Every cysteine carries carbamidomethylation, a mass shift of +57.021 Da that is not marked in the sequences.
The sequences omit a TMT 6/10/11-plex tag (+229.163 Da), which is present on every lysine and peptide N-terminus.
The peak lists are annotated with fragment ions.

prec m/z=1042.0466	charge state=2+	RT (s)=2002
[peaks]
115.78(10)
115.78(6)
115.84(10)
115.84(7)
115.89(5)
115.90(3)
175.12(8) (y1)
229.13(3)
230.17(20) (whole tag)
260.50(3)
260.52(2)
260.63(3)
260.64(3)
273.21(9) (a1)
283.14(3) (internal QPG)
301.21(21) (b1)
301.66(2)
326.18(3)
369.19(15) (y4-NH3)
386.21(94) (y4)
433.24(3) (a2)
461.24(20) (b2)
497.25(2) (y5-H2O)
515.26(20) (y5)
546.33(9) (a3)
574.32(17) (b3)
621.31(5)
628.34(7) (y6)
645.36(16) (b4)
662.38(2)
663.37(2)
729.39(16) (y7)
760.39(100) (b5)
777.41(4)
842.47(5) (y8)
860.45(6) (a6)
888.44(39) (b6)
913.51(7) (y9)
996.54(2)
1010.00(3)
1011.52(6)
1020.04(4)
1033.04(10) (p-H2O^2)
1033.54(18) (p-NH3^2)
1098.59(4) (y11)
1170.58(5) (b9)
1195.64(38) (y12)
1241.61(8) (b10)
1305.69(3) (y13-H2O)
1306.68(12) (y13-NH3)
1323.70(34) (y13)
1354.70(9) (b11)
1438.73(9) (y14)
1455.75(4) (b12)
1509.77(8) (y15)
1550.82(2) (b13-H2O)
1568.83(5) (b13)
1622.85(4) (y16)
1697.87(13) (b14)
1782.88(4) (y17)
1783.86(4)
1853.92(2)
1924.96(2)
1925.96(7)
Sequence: ACLADQPGQAITIEPGGR
Probability: 99%
Modifications: only the fixed ones
Elemental formula: C85[13C]4H148N25[15N]O29S
Calculated monoisotopic mass: 2082.0731 Da
Matched intensity: 86%
Backbone bonds with an ion: 14 of 17
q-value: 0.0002
Observed mass: 2082.079 Da

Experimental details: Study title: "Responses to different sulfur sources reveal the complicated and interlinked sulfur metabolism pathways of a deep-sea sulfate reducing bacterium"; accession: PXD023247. The sample comes from Oceanidesulfovibrio marinus. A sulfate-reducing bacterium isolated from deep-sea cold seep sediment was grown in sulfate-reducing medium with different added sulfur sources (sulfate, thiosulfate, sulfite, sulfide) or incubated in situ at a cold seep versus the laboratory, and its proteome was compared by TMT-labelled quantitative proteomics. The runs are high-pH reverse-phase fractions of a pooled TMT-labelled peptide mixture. Recorded for this sample: run type: fraction series; strain: CS1; material: cells. Digested with trypsin. Acquisition details: instrument Q Exactive Plus, fragmentation HCD.